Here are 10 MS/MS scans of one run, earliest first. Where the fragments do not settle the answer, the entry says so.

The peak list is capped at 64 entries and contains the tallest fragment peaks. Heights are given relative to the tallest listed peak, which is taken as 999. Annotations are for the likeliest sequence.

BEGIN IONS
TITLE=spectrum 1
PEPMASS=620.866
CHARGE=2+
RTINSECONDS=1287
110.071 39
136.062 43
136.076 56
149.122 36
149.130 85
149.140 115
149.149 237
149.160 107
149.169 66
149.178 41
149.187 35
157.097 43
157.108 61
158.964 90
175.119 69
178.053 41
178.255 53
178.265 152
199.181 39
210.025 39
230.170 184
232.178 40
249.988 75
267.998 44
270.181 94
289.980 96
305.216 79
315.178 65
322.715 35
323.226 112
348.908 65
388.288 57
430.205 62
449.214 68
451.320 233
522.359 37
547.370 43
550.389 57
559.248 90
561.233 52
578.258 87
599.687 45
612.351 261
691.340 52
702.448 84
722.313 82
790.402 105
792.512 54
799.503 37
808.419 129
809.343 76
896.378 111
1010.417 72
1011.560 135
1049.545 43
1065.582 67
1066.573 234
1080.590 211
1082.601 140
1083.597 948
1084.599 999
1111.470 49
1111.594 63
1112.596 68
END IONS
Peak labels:
* 612.35 = parent-NH3++
* 451.32 = y1
* 790.40 = b6
* 578.26 = b4
* 305.22 = tag ion
* 449.21 = b3
* 550.39 = y2
* 136.08 = Y immonium
* 792.51 = y4
* 561.23 = b4-NH3
* 691.34 = b5
Best match: RYEEIVK(tmtpro)
Chance of being right: 55%

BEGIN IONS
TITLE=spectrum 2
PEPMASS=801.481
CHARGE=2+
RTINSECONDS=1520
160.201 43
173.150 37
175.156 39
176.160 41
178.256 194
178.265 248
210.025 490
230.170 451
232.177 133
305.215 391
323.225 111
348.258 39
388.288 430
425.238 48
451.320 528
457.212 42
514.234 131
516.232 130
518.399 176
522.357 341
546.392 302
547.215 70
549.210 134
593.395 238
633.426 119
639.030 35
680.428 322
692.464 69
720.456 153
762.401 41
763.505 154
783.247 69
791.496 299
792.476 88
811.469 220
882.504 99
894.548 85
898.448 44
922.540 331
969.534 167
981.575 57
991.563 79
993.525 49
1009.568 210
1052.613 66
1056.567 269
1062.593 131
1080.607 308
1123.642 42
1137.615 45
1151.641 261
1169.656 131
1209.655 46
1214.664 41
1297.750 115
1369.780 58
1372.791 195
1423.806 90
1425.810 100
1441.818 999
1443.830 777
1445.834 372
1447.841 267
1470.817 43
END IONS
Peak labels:
* 451.32 = y1
* 305.22 = tag ion
* 522.36 = y2
* 922.54 = b6
* 680.43 = y4
* 1080.61 = b8
* 546.39 = b2
* 791.50 = b5
* 1056.57 = y8
* 1151.64 = b9
* 593.40 = y3
* 811.47 = y5
* 1009.57 = b7
* 518.40 = a2
* 969.53 = y7
* 763.51 = a5
* 720.46 = b4
* 1062.59 = b8-H2O
* 1169.66 = y9
* 633.43 = b3
* 882.50 = y6
* 792.48 = parent-H2O++
* 991.56 = b7-H2O
* 692.46 = a4
* 1052.61 = a8
* 981.58 = a7
* 1123.64 = a9
Best match: K(tmtpro)LSSAMSAAK(tmtpro)
Chance of being right: 75%
Alternatives: (tmtpro)-KLSSAMSAAK(tmtpro) (25%)
Localization is not certain.
Organism: Mus musculus

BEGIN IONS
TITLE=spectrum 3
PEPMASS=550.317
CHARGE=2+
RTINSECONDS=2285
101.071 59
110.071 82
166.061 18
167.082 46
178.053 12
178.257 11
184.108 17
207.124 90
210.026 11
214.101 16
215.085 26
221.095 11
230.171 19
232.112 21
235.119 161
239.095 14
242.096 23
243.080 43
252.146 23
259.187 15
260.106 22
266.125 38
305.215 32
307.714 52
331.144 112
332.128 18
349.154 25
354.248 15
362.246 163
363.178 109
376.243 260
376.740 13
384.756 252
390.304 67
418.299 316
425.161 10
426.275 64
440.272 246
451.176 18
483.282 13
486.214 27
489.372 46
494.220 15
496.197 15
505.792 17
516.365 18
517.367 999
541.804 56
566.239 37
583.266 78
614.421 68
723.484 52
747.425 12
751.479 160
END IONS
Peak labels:
* 517.37 = b2
* 418.30 = b1
* 376.24 = b4++
* 440.27 = b5++
* 235.12 = int. PH
* 751.48 = b4
* 331.14 = y3-H2O
* 363.18 = int. PHQ
* 207.12 = int. PH-CO
* 110.07 = H immonium
* 583.27 = y5
* 614.42 = b3
* 390.30 = a1
* 101.07 = Q immonium
* 541.80 = parent-NH3++
* 723.48 = a4
* 489.37 = a2
* 266.13 = int. HQ
* 566.24 = y5-NH3
* 305.22 = tag ion
* 486.21 = y4
* 349.15 = y3
* 260.11 = int. QM
* 232.11 = int. QM-CO
* 332.13 = y3-NH3
* 505.79 = b6++
* 494.22 = int. PHQM
* 221.10 = y2
Best match: (tmtpro)-LVPHQMA
Chance of being right: 99%

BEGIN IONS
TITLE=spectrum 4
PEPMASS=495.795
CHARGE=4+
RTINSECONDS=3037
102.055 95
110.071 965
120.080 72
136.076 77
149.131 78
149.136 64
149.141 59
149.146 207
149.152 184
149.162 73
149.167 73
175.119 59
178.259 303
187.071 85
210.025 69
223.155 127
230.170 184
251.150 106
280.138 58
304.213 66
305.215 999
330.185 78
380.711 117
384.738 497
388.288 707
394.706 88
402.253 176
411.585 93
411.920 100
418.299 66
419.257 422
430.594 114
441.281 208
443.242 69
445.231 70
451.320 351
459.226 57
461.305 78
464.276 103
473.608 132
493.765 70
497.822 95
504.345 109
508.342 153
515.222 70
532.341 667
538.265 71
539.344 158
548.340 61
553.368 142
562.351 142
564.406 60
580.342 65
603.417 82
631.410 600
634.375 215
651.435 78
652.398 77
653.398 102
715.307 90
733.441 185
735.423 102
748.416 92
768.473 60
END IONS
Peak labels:
* 305.22 = tag ion
* 110.07 = H immonium
* 532.34 = b2
* 631.41 = b3
* 384.74 = b4++
* 419.26 = b1
* 451.32 = y1
* 441.28 = b5++
* 539.34 = b7-H2O++
* 562.35 = y2
* 473.61 = b10+++
* 223.16 = int. HI-CO
* 430.59 = b9+++
* 504.35 = a2
* 251.15 = int. HI
* 411.92 = b8+++ isotope
* 497.82 = b6++
* 102.06 = E immonium
* 411.59 = b8+++
* 748.42 = y4
* 187.07 = int. GE
* 603.42 = a3
* 493.77 = y6++
* 443.24 = y5++
* 548.34 = b7++
* 768.47 = b4
Best match: (tmtpro)-NLVHIITHGEE(-h2o)K(tmtpro)
Chance of being right: 75%
Alternatives: (tmtpro)-NLVHIITHGE(-h2o)EK(tmtpro) (10%)
Localization is not certain.
Organism: Mus musculus

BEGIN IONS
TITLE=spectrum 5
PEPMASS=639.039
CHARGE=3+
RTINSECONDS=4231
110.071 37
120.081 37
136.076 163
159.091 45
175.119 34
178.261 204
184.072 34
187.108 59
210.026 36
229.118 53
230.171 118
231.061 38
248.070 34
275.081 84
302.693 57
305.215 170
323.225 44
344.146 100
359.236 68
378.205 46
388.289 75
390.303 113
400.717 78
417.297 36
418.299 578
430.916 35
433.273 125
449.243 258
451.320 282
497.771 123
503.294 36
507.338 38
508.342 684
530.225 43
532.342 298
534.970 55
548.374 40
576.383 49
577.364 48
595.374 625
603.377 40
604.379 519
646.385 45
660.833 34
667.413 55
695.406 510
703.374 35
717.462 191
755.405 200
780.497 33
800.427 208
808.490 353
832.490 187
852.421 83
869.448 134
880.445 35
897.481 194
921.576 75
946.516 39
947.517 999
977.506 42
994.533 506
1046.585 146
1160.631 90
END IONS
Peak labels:
* 695.41 = b3
* 994.53 = y9
* 808.49 = b4
* 532.34 = b2
* 449.24 = y8++
* 800.43 = y7
* 897.48 = y8
* 305.22 = tag ion
* 136.08 = Y immonium
* 433.27 = b1
* 497.77 = y9++
* 400.72 = y7++
* 921.58 = b5
* 667.41 = a3
* 977.51 = y9-NH3
* 503.29 = y4
* 703.37 = y6
* 175.12 = y1
* 780.50 = a4
Best match: (tmtpro)-QVYILPPPAEQLSR
Chance of being right: 99%

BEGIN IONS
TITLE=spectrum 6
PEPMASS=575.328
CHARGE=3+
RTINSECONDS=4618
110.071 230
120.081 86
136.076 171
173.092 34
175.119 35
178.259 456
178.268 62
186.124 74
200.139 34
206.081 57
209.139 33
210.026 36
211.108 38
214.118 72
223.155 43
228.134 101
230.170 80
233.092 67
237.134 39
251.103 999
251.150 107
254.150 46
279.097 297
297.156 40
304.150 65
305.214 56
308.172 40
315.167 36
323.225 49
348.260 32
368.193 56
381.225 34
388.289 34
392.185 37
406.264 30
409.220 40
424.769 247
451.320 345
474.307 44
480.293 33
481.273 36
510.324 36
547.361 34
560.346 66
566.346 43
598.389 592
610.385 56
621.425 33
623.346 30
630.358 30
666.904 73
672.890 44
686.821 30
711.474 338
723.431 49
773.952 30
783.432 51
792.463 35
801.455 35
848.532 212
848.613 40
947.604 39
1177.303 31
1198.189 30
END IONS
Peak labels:
* 251.10 = a2
* 598.39 = y2
* 451.32 = y1
* 711.47 = y3
* 279.10 = b2
* 424.77 = y4++
* 110.07 = H immonium
* 848.53 = y4
* 136.08 = Y immonium
* 251.15 = int. HL
* 228.13 = int. LN
* 120.08 = F immonium
* 186.12 = int. NV-CO
* 666.90 = y9++
* 214.12 = int. NV
* 560.35 = y7++
* 305.21 = tag ion
* 474.31 = y5++
* 223.16 = int. HL-CO
* 308.17 = int. AVH
* 409.22 = int. TAVH
* 297.16 = int. NVT-H2O
* 237.13 = int. VH
* 947.60 = y5
* 392.19 = b3
* 315.17 = int. NVT
* 200.14 = int. LN-CO
* 173.09 = int. TA
* 209.14 = int. VH-CO
Best match: DYLNVTAVHLFK(tmtpro)
Chance of being right: 99%
Organism: Mus musculus

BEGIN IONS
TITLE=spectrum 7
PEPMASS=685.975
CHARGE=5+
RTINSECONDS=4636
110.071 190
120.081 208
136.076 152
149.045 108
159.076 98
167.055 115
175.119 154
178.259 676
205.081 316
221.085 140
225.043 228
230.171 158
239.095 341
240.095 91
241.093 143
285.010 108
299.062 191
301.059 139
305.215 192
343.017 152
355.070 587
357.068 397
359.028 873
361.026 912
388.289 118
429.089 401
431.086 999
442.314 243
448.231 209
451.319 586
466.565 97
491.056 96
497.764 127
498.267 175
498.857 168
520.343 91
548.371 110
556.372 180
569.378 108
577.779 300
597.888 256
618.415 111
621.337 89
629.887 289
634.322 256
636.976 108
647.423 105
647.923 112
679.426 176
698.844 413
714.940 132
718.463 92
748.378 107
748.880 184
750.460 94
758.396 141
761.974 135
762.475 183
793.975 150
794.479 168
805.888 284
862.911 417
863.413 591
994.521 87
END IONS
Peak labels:
* 863.41 = b13++ isotope
* 451.32 = y1
* 862.91 = b13++
* 698.84 = b10++
* 577.78 = b8++
* 629.89 = y5++
* 805.89 = b12++
* 597.89 = y5-CH4SO++
* 634.32 = b9++
* 442.31 = y2++
* 448.23 = b6++
* 305.22 = tag ion
* 110.07 = H immonium
* 748.88 = b11++ isotope
* 762.48 = y9-CH4SO++ isotope
* 556.37 = y4++
* 679.43 = y6++
* 498.27 = b7++ isotope
* 498.86 = y3++
* 794.48 = y9++ isotope
* 793.98 = y9++
* 758.40 = b5
* 761.97 = y9-CH4SO++
* 714.94 = y7++
* 497.76 = b7++
* 647.92 = y6-CH4SO++ isotope
* 748.38 = b11++
* 647.42 = y6-CH4SO++
* 750.46 = y8++
* 718.46 = y8-CH4SO++
* 621.34 = b4
* 994.52 = b7
Best match: (tmtpro)-AGGMHHVC(cam)IEVDNISAAVM(ox)DLK(tmtpro)K(tmtpro) as its M+2 isotope
Chance of being right: 95%
Organism: Mus musculus

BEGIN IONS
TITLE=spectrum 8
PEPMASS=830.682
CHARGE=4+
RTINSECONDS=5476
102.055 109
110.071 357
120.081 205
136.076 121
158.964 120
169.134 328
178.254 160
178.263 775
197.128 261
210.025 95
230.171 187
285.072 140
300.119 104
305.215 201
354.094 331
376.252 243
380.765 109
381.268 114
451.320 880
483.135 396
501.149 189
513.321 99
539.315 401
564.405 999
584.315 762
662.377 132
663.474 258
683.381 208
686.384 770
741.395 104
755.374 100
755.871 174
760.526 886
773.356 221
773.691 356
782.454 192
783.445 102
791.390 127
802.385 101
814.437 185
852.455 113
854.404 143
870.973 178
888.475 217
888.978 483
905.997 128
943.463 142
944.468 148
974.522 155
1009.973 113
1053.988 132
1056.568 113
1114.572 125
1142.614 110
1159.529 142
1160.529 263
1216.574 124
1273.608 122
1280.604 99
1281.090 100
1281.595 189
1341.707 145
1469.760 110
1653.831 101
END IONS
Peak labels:
* 564.41 = y2
* 760.53 = y4
* 451.32 = y1
* 686.38 = b3
* 539.32 = b2
* 110.07 = H immonium
* 169.13 = int. PV-CO
* 197.13 = int. PV
* 663.47 = y3
* 376.25 = b1
* 120.08 = F immonium
* 305.22 = tag ion
* 755.87 = b10++ isotope
* 974.52 = y15++
* 944.47 = b5 isotope
* 943.46 = b5
* 1159.53 = b18++
* 906.00 = y14++
* 1273.61 = b8
* 136.08 = Y immonium
* 1009.97 = b15++
* 380.77 = y4++
* 102.06 = E immonium
* 300.12 = int. SPD
* 783.45 = b4
* 755.37 = b10++
* 1280.60 = b20++
Best match: (tmtpro)-AYFPC(cam)IGC(cam)VHAISTDSPDLEPVLK(tmtpro) with a sodium ion in place of a proton (+21.982 Da); the site is not settled
Chance of being right: 90%
Organism: Mus musculus

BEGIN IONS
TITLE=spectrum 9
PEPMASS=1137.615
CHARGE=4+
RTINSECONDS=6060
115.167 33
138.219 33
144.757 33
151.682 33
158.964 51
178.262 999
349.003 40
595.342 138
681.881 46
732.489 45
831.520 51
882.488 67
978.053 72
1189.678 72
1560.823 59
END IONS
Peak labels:
* 595.34 = y8++
* 978.05 = b11++
* 1189.68 = y8
* 882.49 = y5
Best match: (tmtpro)-YLHLLDGK(tmtpro)ENYPC(cam)LVDAEGDVISFPPITNSEK(tmtpro) as its M+1 isotope
Chance of being right: 60%

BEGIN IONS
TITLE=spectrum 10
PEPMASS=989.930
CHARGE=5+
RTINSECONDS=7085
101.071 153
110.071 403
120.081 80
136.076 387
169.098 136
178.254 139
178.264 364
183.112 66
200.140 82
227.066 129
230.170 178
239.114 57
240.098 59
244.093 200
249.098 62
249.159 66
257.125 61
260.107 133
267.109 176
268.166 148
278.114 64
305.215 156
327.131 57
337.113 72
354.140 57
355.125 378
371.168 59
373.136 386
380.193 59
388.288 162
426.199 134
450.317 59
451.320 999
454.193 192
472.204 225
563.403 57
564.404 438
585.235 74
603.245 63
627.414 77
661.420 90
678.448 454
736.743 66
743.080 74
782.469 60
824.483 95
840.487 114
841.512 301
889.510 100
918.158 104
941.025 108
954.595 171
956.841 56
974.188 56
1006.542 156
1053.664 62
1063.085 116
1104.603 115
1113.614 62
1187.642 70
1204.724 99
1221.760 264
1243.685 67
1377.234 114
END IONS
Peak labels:
* 451.32 = y1
* 678.45 = y3
* 564.40 = y2
* 110.07 = H immonium
* 136.08 = Y immonium
* 373.14 = b3
* 355.13 = b3-H2O
* 841.51 = y4
* 1221.76 = y8
* 472.20 = b4
* 244.09 = int. DQ
* 454.19 = b4-H2O
* 267.11 = int. HE
* 954.60 = y5
* 305.22 = tag ion
* 101.07 = Q immonium
* 268.17 = int. PAV
* 169.10 = int. PA
* 260.11 = int. MQ
* 227.07 = b2-H2O
* 889.51 = int. PPK(tmtpro)FD
* 1204.72 = y8-NH3
* 824.48 = y4-NH3
* 661.42 = y3-NH3
* 120.08 = F immonium
* 627.41 = int. PPK(tmtpro)
* 585.24 = b5-H2O
* 278.11 = int. YN
* 603.25 = b5
* 1053.66 = y6
* 249.10 = int. HE-H2O
* 257.13 = int. QQ
* 380.19 = int. LHE
* 371.17 = int. QQN
* 239.11 = int. HE-CO
Best match: EDQVMQQNPPK(tmtpro)FDK(tmtpro)IEDMAMLTFLHEPAVLYNLK(tmtpro)
Chance of being right: 90%

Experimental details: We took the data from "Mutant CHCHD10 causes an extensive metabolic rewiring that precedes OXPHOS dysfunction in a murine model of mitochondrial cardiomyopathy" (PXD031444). Sample species: Mus musculus. The sample: material: heart. Digestion of the proteins employed trypsin. MS2 spectra: HCD, acquired on Orbitrap Fusion Lumos.